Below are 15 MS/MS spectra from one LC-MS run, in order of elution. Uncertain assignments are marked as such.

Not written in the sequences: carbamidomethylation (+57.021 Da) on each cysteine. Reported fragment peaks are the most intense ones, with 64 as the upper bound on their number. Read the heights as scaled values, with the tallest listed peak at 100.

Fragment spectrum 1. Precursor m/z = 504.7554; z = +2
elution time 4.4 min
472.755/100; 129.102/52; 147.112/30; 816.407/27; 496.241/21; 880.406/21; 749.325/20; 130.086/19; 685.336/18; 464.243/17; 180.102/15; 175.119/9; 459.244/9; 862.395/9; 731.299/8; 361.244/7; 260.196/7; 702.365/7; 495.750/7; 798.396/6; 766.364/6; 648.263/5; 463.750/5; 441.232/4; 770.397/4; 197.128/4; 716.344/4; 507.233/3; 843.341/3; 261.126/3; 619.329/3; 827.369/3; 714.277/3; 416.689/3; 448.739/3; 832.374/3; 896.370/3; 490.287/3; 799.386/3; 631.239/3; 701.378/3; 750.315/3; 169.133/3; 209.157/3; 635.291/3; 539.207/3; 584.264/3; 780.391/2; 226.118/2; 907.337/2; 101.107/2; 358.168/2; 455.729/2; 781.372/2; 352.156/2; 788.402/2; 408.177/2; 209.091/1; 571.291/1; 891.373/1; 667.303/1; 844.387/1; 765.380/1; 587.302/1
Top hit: KNM(ox)EQ(deam)TIK
How sure: 99%
Modifications: oxidation on M3 and deamidation on Q5
Explained intensity: 66%
Peak annotations: 101.107 a1; 129.102 y1-H2O; 130.086 y1-NH3; 147.112 y1; 226.118 b2-NH3; 260.196 y2; 361.244 y3; 472.755 precursor-CH4SO++; 490.287 y4; 495.750 precursor-H2O++; 496.241 precursor-NH3++; 584.264 b5-CH4SO; 619.329 y5; 631.239 b5-NH3; 648.263 b5; 702.365 y6-CH4SO; 731.299 b6-H2O; 766.364 y6; 798.396 b7-CH4SO; 816.407 y7-CH4SO; 844.387 b7-H2O; 862.395 b7; 880.406 y7

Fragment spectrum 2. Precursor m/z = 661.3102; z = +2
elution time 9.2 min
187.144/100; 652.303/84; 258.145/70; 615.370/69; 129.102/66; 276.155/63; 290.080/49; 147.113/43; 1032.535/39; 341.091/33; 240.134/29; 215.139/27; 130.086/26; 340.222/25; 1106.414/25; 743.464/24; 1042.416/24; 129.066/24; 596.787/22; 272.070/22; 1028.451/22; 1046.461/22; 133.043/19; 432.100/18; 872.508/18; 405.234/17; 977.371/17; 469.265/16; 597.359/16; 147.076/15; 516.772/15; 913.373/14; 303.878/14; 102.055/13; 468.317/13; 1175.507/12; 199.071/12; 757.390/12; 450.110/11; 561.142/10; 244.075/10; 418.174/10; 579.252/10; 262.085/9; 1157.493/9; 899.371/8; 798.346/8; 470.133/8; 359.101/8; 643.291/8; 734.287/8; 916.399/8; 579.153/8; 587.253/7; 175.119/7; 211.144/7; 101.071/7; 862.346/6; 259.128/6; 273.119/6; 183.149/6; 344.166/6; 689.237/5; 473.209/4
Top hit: not identified

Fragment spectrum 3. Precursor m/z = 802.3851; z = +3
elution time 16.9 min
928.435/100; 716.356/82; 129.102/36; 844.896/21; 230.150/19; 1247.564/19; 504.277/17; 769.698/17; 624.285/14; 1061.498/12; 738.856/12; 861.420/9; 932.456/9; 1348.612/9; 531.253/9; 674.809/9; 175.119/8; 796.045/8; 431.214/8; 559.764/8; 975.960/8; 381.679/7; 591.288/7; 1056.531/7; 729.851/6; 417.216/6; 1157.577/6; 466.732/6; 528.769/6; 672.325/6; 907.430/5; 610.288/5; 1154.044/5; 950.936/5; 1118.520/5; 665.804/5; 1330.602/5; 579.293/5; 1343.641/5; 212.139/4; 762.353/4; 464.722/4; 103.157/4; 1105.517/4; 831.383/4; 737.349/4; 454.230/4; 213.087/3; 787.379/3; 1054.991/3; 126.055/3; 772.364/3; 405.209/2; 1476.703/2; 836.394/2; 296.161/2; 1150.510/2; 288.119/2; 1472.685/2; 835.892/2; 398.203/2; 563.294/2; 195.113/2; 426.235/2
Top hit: no confident match

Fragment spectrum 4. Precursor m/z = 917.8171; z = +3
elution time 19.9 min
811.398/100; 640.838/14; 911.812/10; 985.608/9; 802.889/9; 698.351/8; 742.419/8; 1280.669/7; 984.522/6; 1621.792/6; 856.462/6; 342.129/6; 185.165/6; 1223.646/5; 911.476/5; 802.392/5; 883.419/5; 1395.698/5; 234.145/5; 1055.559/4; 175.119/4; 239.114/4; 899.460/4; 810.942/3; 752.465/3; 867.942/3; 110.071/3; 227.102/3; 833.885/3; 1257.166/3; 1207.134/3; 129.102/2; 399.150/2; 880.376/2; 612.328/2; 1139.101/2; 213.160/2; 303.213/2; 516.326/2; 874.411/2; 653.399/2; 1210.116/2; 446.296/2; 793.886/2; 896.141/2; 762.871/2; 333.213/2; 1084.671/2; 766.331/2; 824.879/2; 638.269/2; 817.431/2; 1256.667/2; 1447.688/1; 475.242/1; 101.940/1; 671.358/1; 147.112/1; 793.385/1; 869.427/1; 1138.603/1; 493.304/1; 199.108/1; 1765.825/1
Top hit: HTVHTIQTSKDDTSDVPKQSVLVSK isolated at M+1
How sure: 90%
Modifications: none
Explained intensity: 24%
From protein: Cardiomyopathy-associated protein 5 (CMYA5, Q8N3K9)
Peak annotations: 110.071 immonium H; 129.102 y1-H2O; 147.112 y1; 234.145 y2; 239.114 b2; 333.213 y3; 446.296 y4; 475.242 b4; 493.304 y9++; 653.399 internal PKQSVL; 671.358 b6-H2O; 817.431 b7; 824.879 b15-H2O++; 833.885 b15++; 874.411 b16-H2O++; 883.419 b16++; 911.476 precursor-H2O+++; 911.812 precursor-NH3+++; 985.608 y9; 1084.671 y10; 1138.603 y21++; 1139.101 y21++ M+1; 1207.134 y22++; 1256.667 y23++; 1257.166 y23++ M+1; 1447.688 b13-NH3; 1765.825 b16

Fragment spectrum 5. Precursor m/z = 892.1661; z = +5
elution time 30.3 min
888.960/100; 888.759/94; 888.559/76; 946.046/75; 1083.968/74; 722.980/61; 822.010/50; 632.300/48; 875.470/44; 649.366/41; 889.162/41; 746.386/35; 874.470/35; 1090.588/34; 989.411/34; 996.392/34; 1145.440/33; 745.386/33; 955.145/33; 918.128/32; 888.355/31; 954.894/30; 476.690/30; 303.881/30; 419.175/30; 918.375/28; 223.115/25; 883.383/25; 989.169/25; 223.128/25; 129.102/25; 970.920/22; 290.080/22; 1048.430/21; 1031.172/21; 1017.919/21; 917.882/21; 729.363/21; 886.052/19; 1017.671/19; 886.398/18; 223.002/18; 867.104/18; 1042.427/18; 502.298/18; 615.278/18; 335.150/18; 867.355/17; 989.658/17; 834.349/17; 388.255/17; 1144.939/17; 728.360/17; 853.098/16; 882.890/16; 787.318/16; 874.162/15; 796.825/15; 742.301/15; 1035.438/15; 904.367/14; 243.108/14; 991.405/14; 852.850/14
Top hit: CEVNHFGFGPEGCKPCDCHPEGSLSLQCKDDGRCECR isolated at M+2
How sure: 90%
Modifications: only the fixed ones
Explained intensity: 45%
From protein: Laminin subunit gamma-1 (LAMC1, P11047)
Peak annotations: 290.080 b2; 335.150 y2; 419.175 y6++; 476.690 y7++; 722.980 y18+++; 742.301 y11++; 787.318 b6; 822.010 y20+++; 888.355 precursor-NH3^5; 888.559 precursor-NH3^5 M+1; 888.759 precursor-NH3^5 M+2; 888.960 precursor-NH3^5 M+3; 946.046 y23+++; 970.920 y16++; 991.405 b8; 996.392 b17++; 1035.438 y17++; 1048.430 b9; 1083.968 y18++; 1144.939 b19++; 1145.440 b19++ M+1

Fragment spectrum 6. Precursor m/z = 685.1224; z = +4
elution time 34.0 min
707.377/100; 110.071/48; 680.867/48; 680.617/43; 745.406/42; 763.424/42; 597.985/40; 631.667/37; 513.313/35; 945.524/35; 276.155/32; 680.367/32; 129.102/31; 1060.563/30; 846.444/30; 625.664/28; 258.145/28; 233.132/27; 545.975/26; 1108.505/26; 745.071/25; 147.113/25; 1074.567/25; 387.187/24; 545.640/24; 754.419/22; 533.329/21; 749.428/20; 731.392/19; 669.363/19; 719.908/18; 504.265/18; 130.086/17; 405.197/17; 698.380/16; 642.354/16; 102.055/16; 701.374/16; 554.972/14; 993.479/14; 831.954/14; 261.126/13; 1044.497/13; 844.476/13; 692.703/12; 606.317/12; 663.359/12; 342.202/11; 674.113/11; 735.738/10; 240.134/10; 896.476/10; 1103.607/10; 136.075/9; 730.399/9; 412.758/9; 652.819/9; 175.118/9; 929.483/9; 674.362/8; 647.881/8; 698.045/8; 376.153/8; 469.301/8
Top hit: RRITPLSLQTQGSSHETLNIVEEK isolated at M+1
How sure: 99%
Modifications: none
Explained intensity: 69%
From protein: Band 4.1-like protein 2 (EPB41L2, O43491)
Peak annotations: 102.055 immonium E; 110.071 immonium H; 129.102 y1-H2O; 130.086 y1-NH3; 147.113 y1; 258.145 y2-H2O; 276.155 y2; 342.202 internal IVE; 387.187 y3-H2O; 405.197 y3; 412.758 b7++; 469.301 b8++; 504.265 y4; 533.329 b9++; 554.972 b15+++; 597.985 b16+++; 606.317 y10++; 631.667 b17+++; 647.881 b11++; 669.363 b18+++; 680.367 precursor-H2O++++; 680.617 precursor-NH3++++; 680.867 precursor-NH3++++ M+1; 707.377 b19+++; 719.908 b13++; 731.392 y6; 745.071 b20+++; 745.406 b20+++ M+1; 754.419 b14-H2O++; 763.424 b14++; 831.954 b15++; 844.476 y7; 896.476 b16++; 945.524 y8; 1060.563 b19++; 1074.567 y9

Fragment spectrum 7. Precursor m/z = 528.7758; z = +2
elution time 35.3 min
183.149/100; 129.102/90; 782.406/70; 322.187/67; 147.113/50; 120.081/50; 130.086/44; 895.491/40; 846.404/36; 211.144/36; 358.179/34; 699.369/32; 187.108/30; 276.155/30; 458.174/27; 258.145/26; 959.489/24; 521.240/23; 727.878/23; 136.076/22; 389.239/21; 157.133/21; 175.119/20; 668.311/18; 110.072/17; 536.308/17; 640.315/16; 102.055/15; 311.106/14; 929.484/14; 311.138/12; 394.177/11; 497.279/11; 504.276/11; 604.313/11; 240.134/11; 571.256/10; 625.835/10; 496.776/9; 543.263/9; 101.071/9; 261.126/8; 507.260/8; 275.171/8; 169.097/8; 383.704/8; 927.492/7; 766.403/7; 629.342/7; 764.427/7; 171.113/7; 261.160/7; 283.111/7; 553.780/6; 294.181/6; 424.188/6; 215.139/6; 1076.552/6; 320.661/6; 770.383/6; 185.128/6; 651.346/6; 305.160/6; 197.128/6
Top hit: PLM(ox)YFIEK
How sure: 99%
Modifications: oxidation on M3
Explained intensity: 71%
From protein: Myomesin-2 (MYOM2, P54296)
Cleavage: one end was not made by the enzyme
Peak annotations: 102.055 immonium E; 120.081 immonium F; 129.102 y1-H2O; 130.086 y1-NH3; 136.076 immonium Y; 147.113 y1; 183.149 a2; 211.144 b2; 258.145 y2-H2O; 261.126 internal LM(ox); 261.160 internal FI; 276.155 y2; 283.111 internal M(ox)Y-CO; 294.181 b3-CH4SO; 311.106 internal M(ox)Y; 311.138 internal YF; 358.179 b3; 389.239 y3; 424.188 internal LM(ox)Y; 458.174 internal M(ox)YF; 496.776 precursor-CH4SO++; 497.279 precursor-CH4SO++ M+1; 521.240 b4; 536.308 y4; 571.256 internal LM(ox)YF; 604.313 b5-CH4SO; 640.315 a5; 668.311 b5; 699.369 y5; 782.406 y6-CH4SO; 846.404 y6; 895.491 y7-CH4SO; 959.489 y7

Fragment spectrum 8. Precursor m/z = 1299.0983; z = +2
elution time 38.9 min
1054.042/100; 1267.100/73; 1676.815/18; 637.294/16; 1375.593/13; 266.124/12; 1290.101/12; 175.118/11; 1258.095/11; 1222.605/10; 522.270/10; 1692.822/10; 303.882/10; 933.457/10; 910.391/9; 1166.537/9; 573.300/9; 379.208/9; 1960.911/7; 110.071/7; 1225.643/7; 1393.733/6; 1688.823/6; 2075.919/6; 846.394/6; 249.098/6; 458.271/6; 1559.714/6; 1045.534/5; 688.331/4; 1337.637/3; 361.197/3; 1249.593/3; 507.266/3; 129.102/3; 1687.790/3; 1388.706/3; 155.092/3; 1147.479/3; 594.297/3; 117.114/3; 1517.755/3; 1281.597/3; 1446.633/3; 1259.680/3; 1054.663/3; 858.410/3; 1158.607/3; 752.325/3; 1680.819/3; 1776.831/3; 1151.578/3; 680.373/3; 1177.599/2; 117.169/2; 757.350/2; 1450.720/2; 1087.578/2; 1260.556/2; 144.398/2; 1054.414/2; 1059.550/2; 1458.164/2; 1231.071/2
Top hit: HQIQSYTCEIDALKGTN(deam)DSLM(ox)R
How sure: 99%
Modifications: deamidation on N17 and oxidation on M21
Explained intensity: 54%
From protein: Desmin (DES, P17661)
Peak annotations: 110.071 immonium H; 175.118 y1; 249.098 b2-NH3; 266.124 b2; 361.197 b3-H2O; 379.208 b3; 458.271 y4-CH4SO; 507.266 b4; 522.270 y4; 573.300 y5-CH4SO; 594.297 b5; 637.294 y5; 752.325 y6; 846.394 y8-CH4SO; 858.410 b7; 910.391 y8; 1087.578 y10-CH4SO; 1147.479 b9; 1151.578 y10; 1158.607 y11-CH4SO; 1166.537 y20++; 1222.605 y11; 1260.556 b10; 1267.100 precursor-CH4SO++; 1290.101 precursor-H2O++; 1337.637 y12; 1375.593 b11; 1446.633 b12; 1450.720 y13; 1559.714 b13; 1687.790 b14; 1776.831 y16-CH4SO; 1960.911 b17; 2075.919 b18

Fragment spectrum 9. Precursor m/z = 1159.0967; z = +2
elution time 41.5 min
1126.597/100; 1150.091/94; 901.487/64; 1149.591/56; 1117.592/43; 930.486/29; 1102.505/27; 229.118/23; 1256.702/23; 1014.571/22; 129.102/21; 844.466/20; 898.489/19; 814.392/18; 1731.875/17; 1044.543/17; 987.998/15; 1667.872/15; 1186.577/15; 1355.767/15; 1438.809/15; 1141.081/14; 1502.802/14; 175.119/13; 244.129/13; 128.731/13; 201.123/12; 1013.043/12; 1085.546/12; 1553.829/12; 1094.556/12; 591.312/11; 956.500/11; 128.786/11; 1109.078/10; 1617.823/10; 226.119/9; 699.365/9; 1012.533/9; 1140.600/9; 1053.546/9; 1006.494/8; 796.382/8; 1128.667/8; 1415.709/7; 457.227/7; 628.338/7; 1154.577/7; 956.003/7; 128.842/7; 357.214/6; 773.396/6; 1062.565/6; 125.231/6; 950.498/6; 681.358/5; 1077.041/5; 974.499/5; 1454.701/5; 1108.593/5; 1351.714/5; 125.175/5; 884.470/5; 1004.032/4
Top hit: EVLDKNDM(ox)VELLGPRPFAEK isolated at M+1
How sure: 99%
Modifications: oxidation on M8
Explained intensity: 71%
From protein: Mitochondrial inner membrane m-AAA protease component AFG3L2 (AFG3L2, Q9Y4W6)
Peak annotations: 129.102 y1-H2O; 201.123 a2; 229.118 b2; 244.129 internal DK; 357.214 internal LDK; 457.227 b4; 591.312 y5; 681.358 b6-H2O; 699.365 b6; 796.382 b7-H2O; 814.392 b7; 844.466 y7; 898.489 y16-CH4SO++; 901.487 y8; 930.486 y16++; 956.003 y17-CH4SO++; 956.500 y17-CH4SO++ M+1; 987.998 y17++; 1014.571 y9; 1044.543 y18++; 1085.546 b19++; 1126.597 precursor-CH4SO++; 1149.591 precursor-H2O++; 1150.091 precursor-NH3++; 1256.702 y11; 1351.714 b12-CH4SO; 1355.767 y12; 1415.709 b12; 1438.809 y13-CH4SO; 1502.802 y13; 1553.829 y14-CH4SO; 1617.823 y14; 1667.872 y15-CH4SO; 1731.875 y15

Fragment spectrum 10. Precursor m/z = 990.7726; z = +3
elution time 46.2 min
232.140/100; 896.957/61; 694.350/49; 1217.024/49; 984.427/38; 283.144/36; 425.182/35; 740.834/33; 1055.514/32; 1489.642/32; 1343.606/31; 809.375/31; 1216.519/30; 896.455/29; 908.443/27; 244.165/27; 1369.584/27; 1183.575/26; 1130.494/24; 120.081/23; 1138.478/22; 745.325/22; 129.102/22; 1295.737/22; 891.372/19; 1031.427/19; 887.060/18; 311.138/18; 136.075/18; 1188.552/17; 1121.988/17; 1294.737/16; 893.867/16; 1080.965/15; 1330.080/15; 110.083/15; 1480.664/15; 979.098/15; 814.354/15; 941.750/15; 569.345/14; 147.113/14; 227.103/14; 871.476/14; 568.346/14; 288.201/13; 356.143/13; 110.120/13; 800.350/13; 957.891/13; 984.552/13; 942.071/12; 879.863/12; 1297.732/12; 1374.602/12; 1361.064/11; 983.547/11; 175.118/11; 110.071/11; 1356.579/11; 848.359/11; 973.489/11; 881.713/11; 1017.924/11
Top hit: FYNIGDQRGHGEDHCQFVDSFLDGR isolated at M+1
How sure: 99%
Modifications: only the fixed ones
Explained intensity: 66%
From protein: Target of Nesh-SH3 (ABI3BP, Q7Z7G0)
Peak annotations: 110.071 immonium H; 120.081 immonium F; 136.075 immonium Y; 175.118 y1; 232.140 y2; 283.144 a2; 311.138 b2; 425.182 b3; 694.350 y6; 740.834 y12++; 745.325 b13++; 809.375 y7; 887.060 y23+++; 891.372 y15++; 893.867 b15++; 908.443 y8; 957.891 b16++; 984.427 precursor-H2O+++; 1031.427 b17++; 1055.514 y9; 1080.965 b18++; 1121.988 y19-NH3++; 1130.494 y19++; 1138.478 b19++; 1183.575 y10; 1188.552 b10; 1216.519 y21++; 1217.024 y21++ M+1; 1330.080 y23++; 1343.606 y11; 1361.064 b23-NH3++; 1369.584 b23++; 1374.602 b12; 1480.664 y12; 1489.642 b13

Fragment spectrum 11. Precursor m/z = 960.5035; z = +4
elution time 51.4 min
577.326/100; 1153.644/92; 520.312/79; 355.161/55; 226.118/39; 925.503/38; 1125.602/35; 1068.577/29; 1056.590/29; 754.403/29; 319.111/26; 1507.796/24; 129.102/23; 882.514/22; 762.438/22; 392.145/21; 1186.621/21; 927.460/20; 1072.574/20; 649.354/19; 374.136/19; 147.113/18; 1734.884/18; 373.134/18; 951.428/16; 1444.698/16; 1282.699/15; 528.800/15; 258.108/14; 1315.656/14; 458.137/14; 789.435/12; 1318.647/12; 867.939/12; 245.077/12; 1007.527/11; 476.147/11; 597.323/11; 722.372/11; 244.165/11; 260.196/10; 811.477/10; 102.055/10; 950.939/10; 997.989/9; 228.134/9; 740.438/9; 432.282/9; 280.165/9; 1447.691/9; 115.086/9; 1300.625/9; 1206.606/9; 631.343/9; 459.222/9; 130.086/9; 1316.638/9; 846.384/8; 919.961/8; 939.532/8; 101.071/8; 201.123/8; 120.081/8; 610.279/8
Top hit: LRVSAVNAAGEGPPGETQPVTVAEPQEPPAVELDVSVK isolated at M+1
How sure: 90%
Modifications: none
Explained intensity: 54%
From protein: Titin (TTN, Q8WZ42)
Peak annotations: 101.071 immonium Q; 102.055 immonium E; 129.102 y1-H2O; 130.086 y1-NH3; 147.113 y1; 201.123 internal VT; 226.118 internal QP; 258.108 internal QE; 355.161 internal EPQ; 432.282 y4; 528.800 y10++; 577.326 y11++; 597.323 internal PVTVAE; 610.279 internal PPGETQ; 740.438 b7; 754.403 y14++; 789.435 y7; 811.477 b8; 867.939 b18++; 882.514 b9; 939.532 b10; 1007.527 b21-H2O++; 1056.590 y10; 1068.577 b11; 1125.602 b12; 1153.644 y11; 1507.796 y14; 1734.884 b18

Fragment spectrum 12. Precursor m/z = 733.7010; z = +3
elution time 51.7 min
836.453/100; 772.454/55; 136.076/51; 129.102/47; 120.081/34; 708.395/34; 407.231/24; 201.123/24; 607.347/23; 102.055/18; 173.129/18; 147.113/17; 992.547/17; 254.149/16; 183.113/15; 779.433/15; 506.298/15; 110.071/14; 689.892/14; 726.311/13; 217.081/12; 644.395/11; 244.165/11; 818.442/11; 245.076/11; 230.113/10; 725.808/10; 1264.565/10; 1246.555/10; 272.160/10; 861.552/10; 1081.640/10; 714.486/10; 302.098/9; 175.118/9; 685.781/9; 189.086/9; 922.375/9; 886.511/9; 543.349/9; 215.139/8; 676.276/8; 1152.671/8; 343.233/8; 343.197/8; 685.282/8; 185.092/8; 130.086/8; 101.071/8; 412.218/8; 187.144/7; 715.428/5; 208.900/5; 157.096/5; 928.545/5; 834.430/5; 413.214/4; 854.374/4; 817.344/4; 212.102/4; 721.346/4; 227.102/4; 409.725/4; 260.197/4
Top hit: LSAASTW(kyn)LEDEGVGATTVM(ox)LK
How sure: 85%
Next best: anything else 15%
Modifications: oxidation to kynurenine on W7 and oxidation on M19
Explained intensity: 69%
From protein: Hypoxia up-regulated protein 1 (HYOU1, Q9Y4L1)
Peak annotations: 102.055 immonium E; 129.102 y1-H2O; 130.086 y1-NH3; 147.113 y1; 157.096 internal GV; 173.129 a2; 183.113 b2-H2O; 189.086 internal ST; 201.123 b2; 212.102 internal SAA-H2O; 217.081 internal ED-CO; 230.113 internal SAA; 244.165 a3; 245.076 internal ED; 254.149 b3-H2O; 260.197 y2; 272.160 b3; 302.098 internal DEG; 343.197 b4; 343.233 y3-CH4SO; 407.231 y3; 409.725 y8-H2O++; 412.218 b5-H2O; 506.298 y4; 543.349 y5-CH4SO; 607.347 y5; 644.395 y6-CH4SO; 708.395 y6; 715.428 y7-CH4SO; 721.346 b7; 772.454 y8-CH4SO; 779.433 y7; 818.442 y8-H2O; 834.430 b8; 836.453 y8; 928.545 y10-CH4SO; 992.547 y10; 1246.555 b12-H2O; 1264.565 b12

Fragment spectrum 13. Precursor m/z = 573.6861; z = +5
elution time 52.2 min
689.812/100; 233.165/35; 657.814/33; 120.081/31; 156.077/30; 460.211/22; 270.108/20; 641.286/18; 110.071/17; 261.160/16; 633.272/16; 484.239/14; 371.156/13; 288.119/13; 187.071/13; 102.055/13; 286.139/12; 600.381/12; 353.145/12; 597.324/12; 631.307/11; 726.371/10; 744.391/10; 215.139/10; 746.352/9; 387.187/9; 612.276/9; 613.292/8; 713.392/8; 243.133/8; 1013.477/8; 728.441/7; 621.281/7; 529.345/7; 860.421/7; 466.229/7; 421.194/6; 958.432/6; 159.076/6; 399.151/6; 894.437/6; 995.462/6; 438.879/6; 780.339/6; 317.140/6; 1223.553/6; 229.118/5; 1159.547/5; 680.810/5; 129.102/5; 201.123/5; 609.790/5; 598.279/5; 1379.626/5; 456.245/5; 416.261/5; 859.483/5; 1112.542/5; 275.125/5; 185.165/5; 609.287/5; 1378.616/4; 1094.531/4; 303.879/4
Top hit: IFPGDTILETGEVIPPM(ox)KEFPDQHH isolated at M+1
How sure: 85%
Next best: anything else 15%
Modifications: oxidation on M17
Explained intensity: 76%
From protein: NADH dehydrogenase [ubiquinone] 1 beta subcomplex subunit 6 (NDUFB6, O95139)
Peak annotations: 102.055 immonium E; 110.071 immonium H; 120.081 immonium F; 156.077 y1; 159.076 internal TG; 187.071 internal GE; 201.123 internal EV-CO; 215.139 internal TI; 229.118 internal EV; 233.165 a2; 243.133 internal LE; 261.160 b2; 270.108 internal PGD; 275.125 y2-H2O; 286.139 internal GEV; 288.119 internal ETG; 317.140 y5++; 371.156 internal PGDT; 387.187 internal GDTI; 421.194 y3; 460.211 y11+++; 484.239 internal PGDTI; 597.324 internal PGDTIL; 609.287 y10-CH4SO++; 609.790 y10-CH4SO++ M+1; 613.292 b6-H2O; 631.307 b6; 633.272 y5; 641.286 y10++; 657.814 y11-CH4SO++; 680.810 y11-H2O++; 689.812 y11++; 744.391 b7; 746.352 y12++; 780.339 y6; 1378.616 y11; 1379.626 y11 M+1

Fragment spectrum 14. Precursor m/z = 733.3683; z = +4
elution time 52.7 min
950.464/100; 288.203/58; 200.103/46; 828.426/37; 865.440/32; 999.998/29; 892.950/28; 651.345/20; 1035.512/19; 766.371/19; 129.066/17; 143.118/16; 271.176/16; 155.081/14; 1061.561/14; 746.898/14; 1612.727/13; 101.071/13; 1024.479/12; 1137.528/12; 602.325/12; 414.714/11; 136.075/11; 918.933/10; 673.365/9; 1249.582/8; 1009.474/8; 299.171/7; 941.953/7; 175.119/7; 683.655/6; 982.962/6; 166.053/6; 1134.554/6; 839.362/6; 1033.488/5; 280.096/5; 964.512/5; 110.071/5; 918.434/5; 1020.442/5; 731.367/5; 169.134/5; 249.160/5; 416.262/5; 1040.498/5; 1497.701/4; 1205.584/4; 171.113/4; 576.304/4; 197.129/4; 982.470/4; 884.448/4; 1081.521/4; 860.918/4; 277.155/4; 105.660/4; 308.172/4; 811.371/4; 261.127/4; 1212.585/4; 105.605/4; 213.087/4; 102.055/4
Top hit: IYAEVLGYGLSGDAGHITAPDPEGEGALR isolated at M+2
How sure: 90%
Modifications: none
Explained intensity: 27%
From protein: 3-oxoacyl-[acyl-carrier-protein] synthase, mitochondrial (OXSM, Q9NWU1)
Peak annotations: 102.055 immonium E; 110.071 immonium H; 136.075 immonium Y; 175.119 y1; 249.160 a2; 271.176 y2-NH3; 277.155 b2; 288.203 y2; 308.172 internal GHI; 414.714 y8++; 416.262 y4; 576.304 b5; 602.325 y6; 731.367 y7; 828.426 y8; 1040.498 y10; 1061.561 b10-H2O; 1212.585 y12

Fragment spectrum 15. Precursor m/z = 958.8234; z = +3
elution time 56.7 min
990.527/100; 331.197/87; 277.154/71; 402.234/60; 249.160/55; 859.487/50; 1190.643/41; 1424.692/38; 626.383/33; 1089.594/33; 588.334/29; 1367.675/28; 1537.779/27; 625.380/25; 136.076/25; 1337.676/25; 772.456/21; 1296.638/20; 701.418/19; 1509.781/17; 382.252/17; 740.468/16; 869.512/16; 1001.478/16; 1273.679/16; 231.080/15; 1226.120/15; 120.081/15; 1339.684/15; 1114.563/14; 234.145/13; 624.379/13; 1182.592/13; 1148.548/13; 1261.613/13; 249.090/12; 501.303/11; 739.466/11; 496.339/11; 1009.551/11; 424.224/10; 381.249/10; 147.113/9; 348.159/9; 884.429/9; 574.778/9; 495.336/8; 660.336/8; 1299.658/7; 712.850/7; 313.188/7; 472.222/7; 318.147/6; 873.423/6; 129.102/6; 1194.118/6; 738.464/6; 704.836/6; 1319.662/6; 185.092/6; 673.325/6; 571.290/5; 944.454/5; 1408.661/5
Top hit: IYFPIRDSW(kyn)NAGIM(ox)TVMSALSVAPSK
How sure: 80%
Next best: anything else 20%
Peak annotations: 120.081 immonium F; 129.102 y1-H2O; 136.076 immonium Y; 147.113 y1; 185.092 internal PS; 231.080 internal M(ox)T-H2O; 234.145 y2; 249.090 internal M(ox)T; 249.160 a2; 277.154 b2; 313.188 y3-H2O; 318.147 internal GIM(ox); 331.197 y3; 348.159 internal M(ox)TV; 402.234 y4; 424.224 b3; 501.303 y5; 588.334 y6; 660.336 y13-H2O++; 701.418 y7; 712.850 b12++; 772.456 y8; 859.487 y9; 884.429 b15-H2O++; 990.527 y10; 1089.594 y11; 1182.592 b9; 1190.643 y12; 1194.118 y23-CH4SO++; 1226.120 y23++; 1273.679 y13-CH4SO; 1296.638 b10; 1299.658 y24++; 1319.662 y13-H2O; 1337.676 y13; 1339.684 a11; 1367.675 b11; 1424.692 b12; 1509.781 a13; 1537.779 b13

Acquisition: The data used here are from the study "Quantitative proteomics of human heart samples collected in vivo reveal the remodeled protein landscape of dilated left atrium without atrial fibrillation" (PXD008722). Source species: Homo sapiens. Sample conditions: material: right atrium biopsy; clinical group: mitral valve regurgitation; fraction: 8. Protein digestion was performed with trypsin. Note that the data were acquired on Q Exactive with HCD fragmentation.